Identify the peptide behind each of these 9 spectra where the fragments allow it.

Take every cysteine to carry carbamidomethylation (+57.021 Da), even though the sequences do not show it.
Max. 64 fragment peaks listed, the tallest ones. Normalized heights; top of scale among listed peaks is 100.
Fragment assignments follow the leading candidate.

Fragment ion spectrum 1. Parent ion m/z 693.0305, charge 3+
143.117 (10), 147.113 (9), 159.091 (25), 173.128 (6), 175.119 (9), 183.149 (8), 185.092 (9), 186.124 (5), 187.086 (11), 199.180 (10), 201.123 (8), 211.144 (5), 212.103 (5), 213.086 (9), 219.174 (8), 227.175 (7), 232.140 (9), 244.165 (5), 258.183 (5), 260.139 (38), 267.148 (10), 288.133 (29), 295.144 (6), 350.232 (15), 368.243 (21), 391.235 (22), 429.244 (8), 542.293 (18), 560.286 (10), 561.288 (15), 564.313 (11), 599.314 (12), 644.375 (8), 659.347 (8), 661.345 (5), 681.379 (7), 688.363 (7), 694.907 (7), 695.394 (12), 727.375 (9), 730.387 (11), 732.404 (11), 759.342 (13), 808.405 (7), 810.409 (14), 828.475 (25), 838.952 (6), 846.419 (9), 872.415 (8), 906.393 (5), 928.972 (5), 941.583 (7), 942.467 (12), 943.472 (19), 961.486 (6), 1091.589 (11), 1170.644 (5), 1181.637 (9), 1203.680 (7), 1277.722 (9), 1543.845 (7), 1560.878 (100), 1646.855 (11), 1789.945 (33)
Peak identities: none
Sequences that fit: unidentified

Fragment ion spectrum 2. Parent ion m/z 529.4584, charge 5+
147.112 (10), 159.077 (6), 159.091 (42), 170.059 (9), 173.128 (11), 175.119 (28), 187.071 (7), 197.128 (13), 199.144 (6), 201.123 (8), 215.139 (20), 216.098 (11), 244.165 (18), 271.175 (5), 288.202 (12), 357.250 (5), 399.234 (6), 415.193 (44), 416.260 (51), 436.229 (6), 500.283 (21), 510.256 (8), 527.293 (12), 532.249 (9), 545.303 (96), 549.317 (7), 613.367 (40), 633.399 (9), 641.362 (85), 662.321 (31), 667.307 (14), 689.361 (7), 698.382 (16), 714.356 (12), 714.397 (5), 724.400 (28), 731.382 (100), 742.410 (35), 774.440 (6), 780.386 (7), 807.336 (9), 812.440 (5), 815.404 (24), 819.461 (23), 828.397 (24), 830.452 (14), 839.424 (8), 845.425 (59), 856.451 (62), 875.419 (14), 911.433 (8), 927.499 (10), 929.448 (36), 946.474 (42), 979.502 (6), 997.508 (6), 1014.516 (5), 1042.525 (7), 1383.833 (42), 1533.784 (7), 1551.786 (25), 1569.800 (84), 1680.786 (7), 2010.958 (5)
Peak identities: none
Sequences that fit: unassigned

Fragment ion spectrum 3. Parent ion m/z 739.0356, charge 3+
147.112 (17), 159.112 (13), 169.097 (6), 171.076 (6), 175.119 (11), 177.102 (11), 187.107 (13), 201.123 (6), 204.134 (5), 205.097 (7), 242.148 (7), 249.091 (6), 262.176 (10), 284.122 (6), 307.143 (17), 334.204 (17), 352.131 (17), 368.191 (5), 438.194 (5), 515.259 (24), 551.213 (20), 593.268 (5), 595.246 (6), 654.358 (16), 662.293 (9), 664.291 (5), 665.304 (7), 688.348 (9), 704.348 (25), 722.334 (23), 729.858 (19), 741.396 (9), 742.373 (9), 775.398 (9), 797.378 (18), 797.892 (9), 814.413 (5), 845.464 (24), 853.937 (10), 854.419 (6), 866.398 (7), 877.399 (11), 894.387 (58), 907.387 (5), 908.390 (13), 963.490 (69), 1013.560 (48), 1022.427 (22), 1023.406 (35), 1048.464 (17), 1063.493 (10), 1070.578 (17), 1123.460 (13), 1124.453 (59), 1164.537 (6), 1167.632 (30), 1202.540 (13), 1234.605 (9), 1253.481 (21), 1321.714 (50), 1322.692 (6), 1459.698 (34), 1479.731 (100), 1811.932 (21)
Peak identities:
147.11  y1
159.11  y3++
845.46  y8
1013.56  y10
1070.58  y11
1167.63  y12
1321.71  y14
1811.93  y19
894.39  b9
1048.46  b11
1202.54  b13
201.12  y2-NH3
284.12  internal PAD
438.19  internal PGPAD
Sequences that fit:
- ATCAPQHGAPGPGPADASK(fo)VVAK | 0.40

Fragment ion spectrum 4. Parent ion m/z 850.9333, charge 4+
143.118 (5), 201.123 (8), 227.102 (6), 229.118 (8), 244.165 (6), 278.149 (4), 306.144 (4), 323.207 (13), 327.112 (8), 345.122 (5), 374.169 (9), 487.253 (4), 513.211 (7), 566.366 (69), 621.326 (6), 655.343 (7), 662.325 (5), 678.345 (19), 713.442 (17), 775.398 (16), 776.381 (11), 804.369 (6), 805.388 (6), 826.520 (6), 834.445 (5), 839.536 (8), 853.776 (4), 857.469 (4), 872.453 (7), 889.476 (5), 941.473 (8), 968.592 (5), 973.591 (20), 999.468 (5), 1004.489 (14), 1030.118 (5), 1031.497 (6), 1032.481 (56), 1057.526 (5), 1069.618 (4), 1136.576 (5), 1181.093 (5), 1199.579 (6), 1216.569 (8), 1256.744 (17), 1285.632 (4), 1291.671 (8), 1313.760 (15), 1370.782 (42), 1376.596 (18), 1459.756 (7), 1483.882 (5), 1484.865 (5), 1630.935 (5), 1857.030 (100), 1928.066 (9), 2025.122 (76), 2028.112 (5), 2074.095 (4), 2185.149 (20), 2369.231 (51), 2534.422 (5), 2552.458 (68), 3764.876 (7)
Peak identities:
244.17  y2
566.37  y5
826.52  y7
973.59  y8
1256.74  y11
1313.76  y12
1370.78  y13
1630.94  y15
1857.03  y17
1928.07  y18
2025.12  y19
2185.15  y20
2369.23  y22
229.12  b2
621.33  b5
678.35  b6
775.40  b7
872.45  b8
1032.48  b9
1216.57  b11
1376.60  b12
201.12  a2
1004.49  a9
227.10  internal PE
323.21  internal PPK
327.11  internal CPS-H2O
345.12  internal CPS
374.17  internal PEF
487.25  internal PEFL
513.21  internal PSCPA
655.34  internal PAPEFL
Sequences that fit:
- VESK(me)YGPPCPSCPAPEFLGGPSVFLFPPKPK | 0.85
Mods: methylation on K4; Protein match: Immunoglobulin heavy constant gamma 4 (IGHG4, P01861); Organism: Homo sapiens

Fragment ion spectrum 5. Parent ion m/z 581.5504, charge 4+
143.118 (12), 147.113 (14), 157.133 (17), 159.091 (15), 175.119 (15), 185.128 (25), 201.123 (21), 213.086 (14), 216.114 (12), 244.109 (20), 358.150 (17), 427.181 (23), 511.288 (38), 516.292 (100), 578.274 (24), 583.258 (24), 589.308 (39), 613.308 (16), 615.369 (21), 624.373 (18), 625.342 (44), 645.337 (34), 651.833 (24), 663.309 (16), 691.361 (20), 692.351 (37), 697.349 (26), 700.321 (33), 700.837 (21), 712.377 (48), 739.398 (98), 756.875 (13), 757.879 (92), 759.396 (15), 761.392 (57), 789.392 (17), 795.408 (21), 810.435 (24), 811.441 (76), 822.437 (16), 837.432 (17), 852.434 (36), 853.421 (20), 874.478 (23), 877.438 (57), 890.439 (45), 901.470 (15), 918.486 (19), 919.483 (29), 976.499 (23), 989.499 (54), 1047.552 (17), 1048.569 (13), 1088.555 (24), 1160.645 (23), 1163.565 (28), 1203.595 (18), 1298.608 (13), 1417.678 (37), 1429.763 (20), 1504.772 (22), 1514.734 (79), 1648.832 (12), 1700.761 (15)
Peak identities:
147.11  y1
795.41  y6
852.43  y7
989.50  y8
1088.56  y9
1203.60  y10
651.83  y11++
1417.68  y12
1514.73  y13
757.88  y13++
511.29  b5
624.37  b6
700.84  y12-NH3++
427.18  internal PDVD
663.31  internal PDVDVH
159.09  imm W
Sequences that fit:
- GPK(me)VDINAPDVDVHGPDWHLK | 0.70
- GPKVD(me)INAPDVDVHGPDWHLK | 0.10
The doubt is over which residue is modified.
Protein match: Neuroblast differentiation-associated protein AHNAK (AHNAK, Q09666); Organism: Homo sapiens

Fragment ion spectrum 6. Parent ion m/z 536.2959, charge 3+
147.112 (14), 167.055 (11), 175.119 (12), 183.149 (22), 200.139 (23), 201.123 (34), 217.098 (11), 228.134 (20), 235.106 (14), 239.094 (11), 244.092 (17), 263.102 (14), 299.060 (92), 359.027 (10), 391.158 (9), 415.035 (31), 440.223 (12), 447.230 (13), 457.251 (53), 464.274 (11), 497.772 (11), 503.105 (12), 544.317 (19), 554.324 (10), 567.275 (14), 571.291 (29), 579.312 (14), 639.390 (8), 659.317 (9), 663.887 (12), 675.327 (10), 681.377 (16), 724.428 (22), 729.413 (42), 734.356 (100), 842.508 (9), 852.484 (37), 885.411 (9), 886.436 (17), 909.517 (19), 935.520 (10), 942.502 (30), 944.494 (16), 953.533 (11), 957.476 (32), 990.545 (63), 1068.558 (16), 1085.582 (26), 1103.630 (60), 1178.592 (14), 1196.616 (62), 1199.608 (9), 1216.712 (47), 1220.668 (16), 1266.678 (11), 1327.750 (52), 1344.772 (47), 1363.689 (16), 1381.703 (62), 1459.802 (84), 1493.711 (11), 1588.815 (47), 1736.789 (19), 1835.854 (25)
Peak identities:
147.11  y1
990.55  y9
1103.63  y10
1216.71  y11
1344.77  y12
1459.80  y13
263.10  b2
391.16  b3
200.14  y2-H2O
201.12  y2-NH3
1327.75  y12-NH3
663.89  y12-H2O++
235.11  a2
Sequences that fit:
- FDQLLAEEK(me)TISAK | 0.25
- FDQLLAEE(me)KTISAK | 0.05
- FDQLLAE(me)EKTISAK | 0.05
The doubt is over which residue is modified.

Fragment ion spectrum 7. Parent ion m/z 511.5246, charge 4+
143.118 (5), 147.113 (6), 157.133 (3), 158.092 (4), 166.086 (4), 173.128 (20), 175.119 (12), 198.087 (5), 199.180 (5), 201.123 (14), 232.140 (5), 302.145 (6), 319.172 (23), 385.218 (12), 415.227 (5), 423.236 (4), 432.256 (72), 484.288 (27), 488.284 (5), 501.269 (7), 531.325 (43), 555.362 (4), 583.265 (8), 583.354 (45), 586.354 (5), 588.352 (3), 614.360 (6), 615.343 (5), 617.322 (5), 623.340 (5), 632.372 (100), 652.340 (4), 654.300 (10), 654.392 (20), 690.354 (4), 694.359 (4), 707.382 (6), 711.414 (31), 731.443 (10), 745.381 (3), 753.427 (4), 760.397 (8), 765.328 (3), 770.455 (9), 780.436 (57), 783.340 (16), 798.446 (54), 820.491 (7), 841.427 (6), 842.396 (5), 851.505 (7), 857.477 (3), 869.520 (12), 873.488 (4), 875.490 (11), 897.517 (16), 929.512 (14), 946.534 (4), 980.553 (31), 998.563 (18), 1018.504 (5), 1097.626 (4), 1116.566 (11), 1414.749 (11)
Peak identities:
147.11  y1
623.34  y5
760.40  y6
873.49  y7
1116.57  y9
501.27  b4
614.36  b5
201.12  y2-NH3
586.35  a5
Sequences that fit:
- TEK(me)QLEAIDQLHLEYAK | 0.30
- TE(me)KQLEAIDQLHLEYAK | 0.05
The doubt is over which residue is modified.

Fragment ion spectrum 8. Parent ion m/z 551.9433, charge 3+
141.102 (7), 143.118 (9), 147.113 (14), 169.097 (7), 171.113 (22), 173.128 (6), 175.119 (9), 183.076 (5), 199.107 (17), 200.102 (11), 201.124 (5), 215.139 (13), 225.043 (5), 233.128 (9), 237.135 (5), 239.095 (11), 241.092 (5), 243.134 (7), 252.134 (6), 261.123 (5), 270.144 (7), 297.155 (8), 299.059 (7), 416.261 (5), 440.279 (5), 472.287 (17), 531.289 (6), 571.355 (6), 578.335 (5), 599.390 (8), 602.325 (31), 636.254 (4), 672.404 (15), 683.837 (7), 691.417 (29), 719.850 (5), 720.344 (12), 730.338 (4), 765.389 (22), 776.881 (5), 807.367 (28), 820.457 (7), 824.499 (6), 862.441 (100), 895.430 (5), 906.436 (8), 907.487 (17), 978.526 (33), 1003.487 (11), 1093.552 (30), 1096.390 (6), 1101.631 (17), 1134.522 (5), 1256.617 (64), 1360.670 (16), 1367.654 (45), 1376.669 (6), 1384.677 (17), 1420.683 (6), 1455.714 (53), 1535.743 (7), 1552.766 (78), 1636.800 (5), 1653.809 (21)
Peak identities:
147.11  y1
578.34  y5
691.42  y6
820.46  y7
907.49  y8
978.53  y9
1093.55  y10
1256.62  y11
1384.68  y12
1455.71  y13
1552.77  y14
776.88  y14++
199.11  b2
270.14  b3
1376.67  b13
261.12  y2-NH3
1367.65  y12-NH3
683.84  y12-H2O++
719.85  y13-NH3++
1535.74  y14-NH3
252.13  b3-H2O
171.11  a2
1653.81  precursor
141.10  internal PA-CO
169.10  internal PA
200.10  internal AQ
215.14  internal EL-CO
243.13  internal EL
297.16  internal PAQ
Sequences that fit:
- TPAQYDASELK(me)ASMK | 0.80

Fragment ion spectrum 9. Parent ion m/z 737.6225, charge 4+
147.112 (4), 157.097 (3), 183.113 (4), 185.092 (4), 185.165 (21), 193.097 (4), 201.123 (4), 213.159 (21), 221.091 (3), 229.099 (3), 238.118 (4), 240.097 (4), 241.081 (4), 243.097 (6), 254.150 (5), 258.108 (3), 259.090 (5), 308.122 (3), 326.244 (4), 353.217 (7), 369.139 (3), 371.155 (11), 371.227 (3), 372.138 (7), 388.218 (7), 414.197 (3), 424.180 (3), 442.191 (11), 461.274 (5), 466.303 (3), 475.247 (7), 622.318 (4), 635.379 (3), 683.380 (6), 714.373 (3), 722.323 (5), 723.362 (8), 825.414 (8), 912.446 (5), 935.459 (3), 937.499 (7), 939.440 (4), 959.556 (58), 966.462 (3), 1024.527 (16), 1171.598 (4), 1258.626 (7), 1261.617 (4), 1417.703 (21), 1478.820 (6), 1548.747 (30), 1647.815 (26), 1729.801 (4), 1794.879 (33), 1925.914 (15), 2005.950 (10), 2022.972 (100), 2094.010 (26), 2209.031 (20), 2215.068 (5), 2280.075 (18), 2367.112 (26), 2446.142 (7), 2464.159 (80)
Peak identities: none
Sequences that fit: no reliable match

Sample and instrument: The sample analysed here came from Homo sapiens. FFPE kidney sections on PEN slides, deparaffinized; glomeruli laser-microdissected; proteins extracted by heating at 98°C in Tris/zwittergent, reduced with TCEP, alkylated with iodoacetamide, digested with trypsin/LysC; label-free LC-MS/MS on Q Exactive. Recorded for this sample: material: kidney glomeruli (laser-microdissected, FFPE biopsy); clinical group: membranous nephropathy. The proteins underwent trypsin digestion. Measured on Q Exactive.